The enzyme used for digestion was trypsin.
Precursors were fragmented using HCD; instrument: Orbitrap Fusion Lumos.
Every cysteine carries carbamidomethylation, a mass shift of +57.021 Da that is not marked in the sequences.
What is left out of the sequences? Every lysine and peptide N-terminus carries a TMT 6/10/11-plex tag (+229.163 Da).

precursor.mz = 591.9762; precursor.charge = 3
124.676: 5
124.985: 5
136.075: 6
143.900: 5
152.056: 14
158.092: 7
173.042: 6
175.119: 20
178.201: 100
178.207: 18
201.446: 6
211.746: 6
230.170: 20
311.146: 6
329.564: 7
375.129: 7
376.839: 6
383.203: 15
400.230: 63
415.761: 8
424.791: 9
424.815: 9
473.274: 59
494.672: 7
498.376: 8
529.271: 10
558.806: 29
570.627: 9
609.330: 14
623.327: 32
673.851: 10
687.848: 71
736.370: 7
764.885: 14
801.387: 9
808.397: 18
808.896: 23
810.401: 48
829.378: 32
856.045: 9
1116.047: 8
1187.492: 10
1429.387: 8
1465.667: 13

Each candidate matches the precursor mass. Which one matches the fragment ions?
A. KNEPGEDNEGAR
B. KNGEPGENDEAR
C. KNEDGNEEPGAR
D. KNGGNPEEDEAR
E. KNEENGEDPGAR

Candidate C: KNEDGNEEPGAR.

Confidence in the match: 0.99
Peak identities: 687.85 (b8++), 400.23 (y4), 473.27 (b4++), 829.38 (y8), 623.33 (b7++), 558.81 (b6++), 230.17 (whole tag), 175.12 (y1), 383.20 (y4-NH3), 764.89 (b10++), 529.27 (y5), 1187.49 (y11), 415.76 (b3++), 736.37 (b9++), 158.09 (y1-NH3)